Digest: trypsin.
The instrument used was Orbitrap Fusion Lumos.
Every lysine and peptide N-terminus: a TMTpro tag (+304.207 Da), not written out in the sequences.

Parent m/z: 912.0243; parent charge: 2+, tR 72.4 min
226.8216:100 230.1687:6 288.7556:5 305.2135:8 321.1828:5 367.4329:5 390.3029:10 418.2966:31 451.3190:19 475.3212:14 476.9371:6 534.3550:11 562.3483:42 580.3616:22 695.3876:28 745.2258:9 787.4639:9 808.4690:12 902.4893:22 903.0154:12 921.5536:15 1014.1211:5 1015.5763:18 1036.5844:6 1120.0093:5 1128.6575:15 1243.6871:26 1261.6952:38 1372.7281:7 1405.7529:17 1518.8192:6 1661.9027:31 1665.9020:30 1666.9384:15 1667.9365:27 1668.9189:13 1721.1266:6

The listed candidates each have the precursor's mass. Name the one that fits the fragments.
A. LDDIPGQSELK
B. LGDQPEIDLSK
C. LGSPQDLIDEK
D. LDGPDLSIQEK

Option C. Matches among the b and y ions: 4 for A, 5 for B, 17 for C and 6 for D.

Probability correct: 0.99
Annotation: {"whole tag": 305.2135, "a1": 390.3029, "b1": 418.2966, "y1": 451.3190, "b2": 475.3212, "a3": 534.3550, "b3": 562.3483, "y2": 580.3616, "y3": 695.3876, "b5": 787.4639, "y4": 808.4690, "b6": 902.4893, "p-H2O^2": 903.0154, "y5": 921.5536, "b7": 1015.5763, "y6": 1036.5844, "b8": 1128.6575, "b9": 1243.6871, "y8": 1261.6952, "b10": 1372.7281, "y10": 1405.7529}